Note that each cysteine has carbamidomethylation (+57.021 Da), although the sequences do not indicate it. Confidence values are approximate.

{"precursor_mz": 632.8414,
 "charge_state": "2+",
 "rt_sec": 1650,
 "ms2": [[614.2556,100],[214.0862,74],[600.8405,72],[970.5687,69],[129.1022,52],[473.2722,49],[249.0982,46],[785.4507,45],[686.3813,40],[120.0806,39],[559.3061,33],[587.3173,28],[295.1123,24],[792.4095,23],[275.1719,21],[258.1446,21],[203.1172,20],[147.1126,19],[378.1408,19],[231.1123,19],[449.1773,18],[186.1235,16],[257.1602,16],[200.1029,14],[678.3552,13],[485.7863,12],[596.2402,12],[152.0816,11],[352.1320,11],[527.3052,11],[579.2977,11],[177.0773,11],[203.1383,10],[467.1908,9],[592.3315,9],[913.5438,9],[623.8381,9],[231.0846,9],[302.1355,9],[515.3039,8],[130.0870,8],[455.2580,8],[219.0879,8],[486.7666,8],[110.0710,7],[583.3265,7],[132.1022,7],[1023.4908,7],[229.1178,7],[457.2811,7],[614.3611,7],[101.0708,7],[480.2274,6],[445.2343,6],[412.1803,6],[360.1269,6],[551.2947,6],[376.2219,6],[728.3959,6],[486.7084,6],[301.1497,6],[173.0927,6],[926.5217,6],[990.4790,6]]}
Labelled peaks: 101.0708 [imm(Q)] | 120.0806 [imm(F)] | 129.1022 [y1-18] | 130.0870 [y1-17] | 147.1126 [y1] | 186.1235 [internal-GK] | 231.1123 [b2-64] | 257.1602 [y2-18] | 258.1446 [y2-17] | 275.1719 [y2] | 295.1123 [b2] | 352.1320 [b3] | 376.2219 [y3] | 445.2343 [b8^2+] | 455.2580 [y4-18] | 457.2811 [y8^2+] | 473.2722 [y4] | 480.2274 [b4] | 485.7863 [y9^2+] | 527.3052 [y10-64^2+] | 559.3061 [y10^2+] | 579.2977 [b5] | 587.3173 [y5] | 600.8405 [precursor-64^2+] | 623.8381 [precursor-18^2+] | 678.3552 [b6] | 686.3813 [y6] | 785.4507 [y7] | 792.4095 [b7] | 913.5438 [y8] | 970.5687 [y9]
Peptide: FM[Oxidation]GKVVNPTQK
Certainty: high, 99%
PTMs: oxidation on M2 | Molecular formula: C56H93N15O16S | Theoretical neutral mass: 1263.6645 Da | Precursor error: +2.9 ppm | Backbone bonds with an ion: 10 of 10 | From protein: Alpha-1-antitrypsin (SERPINA1, P01009) | Protein positions: 408-418

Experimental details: The sample under study is from Homo sapiens. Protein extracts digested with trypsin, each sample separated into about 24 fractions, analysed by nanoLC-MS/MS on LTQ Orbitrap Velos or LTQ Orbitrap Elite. Fragmentation = HCD.